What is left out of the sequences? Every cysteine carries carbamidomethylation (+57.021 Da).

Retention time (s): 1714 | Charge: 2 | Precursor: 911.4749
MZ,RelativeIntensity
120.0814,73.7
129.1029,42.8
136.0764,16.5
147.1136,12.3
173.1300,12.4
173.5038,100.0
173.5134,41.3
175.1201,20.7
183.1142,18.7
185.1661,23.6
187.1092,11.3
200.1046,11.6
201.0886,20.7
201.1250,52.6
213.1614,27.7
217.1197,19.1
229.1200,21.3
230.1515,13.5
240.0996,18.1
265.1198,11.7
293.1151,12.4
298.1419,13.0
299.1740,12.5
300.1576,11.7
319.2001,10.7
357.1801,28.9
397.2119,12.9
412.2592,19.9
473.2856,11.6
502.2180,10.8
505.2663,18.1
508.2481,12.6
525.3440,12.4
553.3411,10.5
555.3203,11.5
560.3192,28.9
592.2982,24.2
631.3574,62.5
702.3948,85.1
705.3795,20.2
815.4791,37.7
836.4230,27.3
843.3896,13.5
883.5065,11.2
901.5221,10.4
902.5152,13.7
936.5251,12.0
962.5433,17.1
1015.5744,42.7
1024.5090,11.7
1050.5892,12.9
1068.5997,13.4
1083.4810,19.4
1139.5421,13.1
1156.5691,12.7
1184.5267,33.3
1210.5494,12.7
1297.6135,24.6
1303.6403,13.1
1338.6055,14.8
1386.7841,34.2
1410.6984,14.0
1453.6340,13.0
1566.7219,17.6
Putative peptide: IVAQLLTSMDELTMEK, 0.90
Calculated mass: 1820.9264 Da
Precursor error: +4.9 ppm
Explained intensity: 17%
Bond coverage: 7 of 15
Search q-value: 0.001
Source protein: Ribosome biogenesis ATPase RIX7 (RIX7, Q07844)
Taxon: Saccharomyces cerevisiae
Precursor neutral mass: 1820.935 Da
Peak identities: 147.1136 [y1] | 508.2481 [y4] | 1083.4810 [y9] | 1184.5267 [y10] | 1297.6135 [y11] | 1410.6984 [y12] | 213.1614 [b2] | 412.2592 [b4] | 525.3440 [b5] | 129.1029 [y1-H2O] | 185.1661 [a2]

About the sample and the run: Species: Saccharomyces cerevisiae. Experimental condition: method: nano C18 LC, Orbitrap Fusion DDA, label-free. The peptides result from digestion with trypsin. Tandem mass spectra were obtained by HCD.